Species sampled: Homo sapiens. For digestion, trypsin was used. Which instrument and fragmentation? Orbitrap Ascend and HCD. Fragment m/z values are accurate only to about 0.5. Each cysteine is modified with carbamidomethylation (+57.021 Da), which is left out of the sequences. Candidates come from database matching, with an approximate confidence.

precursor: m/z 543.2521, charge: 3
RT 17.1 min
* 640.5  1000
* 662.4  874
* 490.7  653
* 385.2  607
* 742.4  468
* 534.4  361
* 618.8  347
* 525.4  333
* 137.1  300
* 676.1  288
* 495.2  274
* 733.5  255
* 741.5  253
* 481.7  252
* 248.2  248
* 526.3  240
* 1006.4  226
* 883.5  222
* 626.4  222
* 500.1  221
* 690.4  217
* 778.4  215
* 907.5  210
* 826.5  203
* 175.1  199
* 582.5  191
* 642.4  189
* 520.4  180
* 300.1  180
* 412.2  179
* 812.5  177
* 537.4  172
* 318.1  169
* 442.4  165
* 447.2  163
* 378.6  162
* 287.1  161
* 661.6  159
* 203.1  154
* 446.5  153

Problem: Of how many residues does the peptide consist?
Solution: 14 residues.

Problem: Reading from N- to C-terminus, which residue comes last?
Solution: Lysine, symbol K.

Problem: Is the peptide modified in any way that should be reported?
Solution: Yes, the peptide bears a heavy SILAC label on K9 and a heavy SILAC label on K14.

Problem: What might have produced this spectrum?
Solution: GSCSTEVEK(+8.01)ETQEK(+8.01) 0.99

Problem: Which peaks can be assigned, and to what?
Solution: 137.1 is y1-H2O+, 287.1 is b3-H2O+, 412.2 is y3+, 537.4 is prec-H2O+++, 618.8 is y10++, 642.4 is y5+, 662.4 is y11++, 733.5 is y12-H2O++, 742.4 is y12++, 778.4 is y6+, 907.5 is y7+, 1006.4 is y8+